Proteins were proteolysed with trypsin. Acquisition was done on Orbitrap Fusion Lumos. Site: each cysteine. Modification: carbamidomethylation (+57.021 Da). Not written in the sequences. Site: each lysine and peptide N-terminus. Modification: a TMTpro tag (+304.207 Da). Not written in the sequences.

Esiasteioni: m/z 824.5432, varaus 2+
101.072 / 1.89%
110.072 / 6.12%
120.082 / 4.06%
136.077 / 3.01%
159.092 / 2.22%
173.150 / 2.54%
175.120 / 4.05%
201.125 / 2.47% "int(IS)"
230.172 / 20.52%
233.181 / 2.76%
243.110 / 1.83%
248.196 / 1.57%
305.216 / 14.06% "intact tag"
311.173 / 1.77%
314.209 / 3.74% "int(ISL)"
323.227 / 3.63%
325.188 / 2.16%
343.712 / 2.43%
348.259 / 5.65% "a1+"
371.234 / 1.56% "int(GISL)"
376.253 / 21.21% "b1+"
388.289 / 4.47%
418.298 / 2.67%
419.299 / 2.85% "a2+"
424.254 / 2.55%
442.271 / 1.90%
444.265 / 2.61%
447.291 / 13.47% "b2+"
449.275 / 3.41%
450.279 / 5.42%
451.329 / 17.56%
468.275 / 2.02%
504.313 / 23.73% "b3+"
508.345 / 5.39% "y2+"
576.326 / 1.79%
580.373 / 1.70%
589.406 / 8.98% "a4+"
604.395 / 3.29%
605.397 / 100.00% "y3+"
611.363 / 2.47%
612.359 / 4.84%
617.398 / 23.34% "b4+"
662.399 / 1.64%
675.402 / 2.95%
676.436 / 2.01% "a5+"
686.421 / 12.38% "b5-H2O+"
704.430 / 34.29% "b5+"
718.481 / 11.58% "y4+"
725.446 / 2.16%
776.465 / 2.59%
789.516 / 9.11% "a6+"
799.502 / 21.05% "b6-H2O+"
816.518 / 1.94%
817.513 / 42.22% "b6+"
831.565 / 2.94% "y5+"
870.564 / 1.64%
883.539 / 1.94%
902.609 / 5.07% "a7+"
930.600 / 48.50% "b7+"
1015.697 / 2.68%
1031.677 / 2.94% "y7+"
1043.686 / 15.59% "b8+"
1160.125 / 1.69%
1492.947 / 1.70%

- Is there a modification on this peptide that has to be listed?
  No, there is none to report.

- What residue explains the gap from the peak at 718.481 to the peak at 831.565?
  With a residue mass of 113.084, leucine or isoleucine (L/I) matches the gap of 113.084.

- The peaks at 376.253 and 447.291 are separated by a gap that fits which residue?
  The gap amounts to 71.038; the matching residue is alanine (A) at residue mass 71.037.

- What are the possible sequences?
  AAGISLLIPGK
Conf.: confident, 99%

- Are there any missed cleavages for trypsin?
  Zero.